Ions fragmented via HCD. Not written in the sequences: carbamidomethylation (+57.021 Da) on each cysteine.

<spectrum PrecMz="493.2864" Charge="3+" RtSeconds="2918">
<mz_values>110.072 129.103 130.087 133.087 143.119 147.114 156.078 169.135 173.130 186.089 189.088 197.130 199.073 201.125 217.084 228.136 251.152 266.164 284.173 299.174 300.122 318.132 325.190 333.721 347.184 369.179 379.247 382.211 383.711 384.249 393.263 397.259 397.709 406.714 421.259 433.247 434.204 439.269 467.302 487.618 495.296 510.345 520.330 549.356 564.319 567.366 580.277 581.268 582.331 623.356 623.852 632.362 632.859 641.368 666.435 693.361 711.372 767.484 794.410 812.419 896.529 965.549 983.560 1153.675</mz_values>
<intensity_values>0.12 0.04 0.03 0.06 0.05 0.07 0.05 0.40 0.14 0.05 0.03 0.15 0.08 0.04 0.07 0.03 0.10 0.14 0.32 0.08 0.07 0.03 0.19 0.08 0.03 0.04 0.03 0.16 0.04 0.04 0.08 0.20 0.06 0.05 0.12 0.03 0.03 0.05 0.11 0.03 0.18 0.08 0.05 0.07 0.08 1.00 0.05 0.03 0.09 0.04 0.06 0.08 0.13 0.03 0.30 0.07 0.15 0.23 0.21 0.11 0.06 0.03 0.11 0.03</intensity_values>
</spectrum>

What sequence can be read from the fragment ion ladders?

Taking the precursor at m/z 493.2864 with its charge of 3+, we get a neutral mass of 1476.837 Da.

For the y series, read from the C-terminus and start from water plus a proton (19.018):
y1 147.114: +128.096 = K
y2 284.173: +137.059 = H
y3 397.259: +113.086 = L/I
y4 510.345: +113.086 = L/I
y5 567.366: +57.021 = G
y6 666.435: +99.069 = V
y7 767.484: +101.049 = T
y8 896.529: +129.045 = E
y9 983.560: +87.031 = S
y11 1153.675: +170.115 = a gap that may be A + V, or G + L/I (this step gives no order)
Subtracting the last y ion from MH+: 324.17 = an unread stretch

b series (read from the N-terminus; start 1.007, a proton):
b2 197.130: +196.123 = a gap that may be P + V (this step gives no order)
b3 325.190: +128.060 = Q
b4 382.211: +57.021 = G
b5 495.296: +113.085 = L/I
b6 582.331: +87.035 = S
b7 711.372: +129.041 = E
b8 812.419: +101.047 = T

The steps fix [196.123 Da]QGLSETVGLLHK, where a mass stands for residues that they leave open. Read L as L or I.

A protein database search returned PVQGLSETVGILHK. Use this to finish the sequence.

196.123 = PV (calculated 196.121)
Whole peptide: calculated 1476.830 Da, measured 1476.837.

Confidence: confident
Peaks accounted for:
ion	m/z
H immonium	110.072
y1-H2O	129.103
y1-NH3	130.087
y1	147.114
a2	169.135
internal LS-CO	173.130
internal QG	186.089
internal SE-CO	189.088
b2	197.130
internal SE-H2O	199.073
internal LS	201.125
internal SE	217.084
internal VQ	228.136
internal LH	251.152
y2-H2O	266.164
y2	284.173
internal QGL	299.174
internal SET-H2O	300.122
internal SET	318.132
b3	325.190
y6(2+)	333.721
y3-H2O	379.247
b4	382.211
y7(2+)	384.249
y3	397.259
internal GILH	421.259
a5	467.302
parent-NH3(3+)	487.618
b5	495.296
y4	510.345
b6-H2O	564.319
y5	567.366
b6	582.331
y12-H2O(2+)	632.362
y12-NH3(2+)	632.859
y12(2+)	641.368
y6	666.435
b7-H2O	693.361
b7	711.372
y7	767.484
b8-H2O	794.410
b8	812.419
y8	896.529
y9-H2O	965.549
y9	983.560
y11	1153.675